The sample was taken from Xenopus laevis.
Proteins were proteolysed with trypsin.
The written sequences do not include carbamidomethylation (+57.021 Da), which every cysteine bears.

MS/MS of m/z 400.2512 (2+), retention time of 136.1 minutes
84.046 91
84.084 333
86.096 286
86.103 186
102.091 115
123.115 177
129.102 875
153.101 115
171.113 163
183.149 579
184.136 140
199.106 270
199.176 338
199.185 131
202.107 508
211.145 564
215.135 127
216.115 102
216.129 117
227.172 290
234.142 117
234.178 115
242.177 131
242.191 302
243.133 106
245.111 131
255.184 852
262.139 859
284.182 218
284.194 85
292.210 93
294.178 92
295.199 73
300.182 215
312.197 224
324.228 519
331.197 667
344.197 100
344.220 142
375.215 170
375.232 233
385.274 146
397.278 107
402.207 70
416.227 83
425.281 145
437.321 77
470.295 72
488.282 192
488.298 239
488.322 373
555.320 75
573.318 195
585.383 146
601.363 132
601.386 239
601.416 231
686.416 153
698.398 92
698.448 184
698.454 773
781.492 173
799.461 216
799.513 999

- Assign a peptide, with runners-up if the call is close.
  TPLLLKD
Match probability: 98%

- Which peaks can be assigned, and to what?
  {"immonium L/I": 86.096, "a2": 171.113, "b2": 199.106, "y2-NH3": 245.111, "y2": 262.139, "a3": 284.194, "b3-H2O": 294.178, "b3": 312.197, "PLL internal": 324.228, "y3": 375.232, "a4": 397.278, "b4": 425.281, "y4-H2O": 470.295, "y4": 488.298, "y5": 601.386, "y6": 698.448}

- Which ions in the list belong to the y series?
  y2, y3, y4, y5 and y6.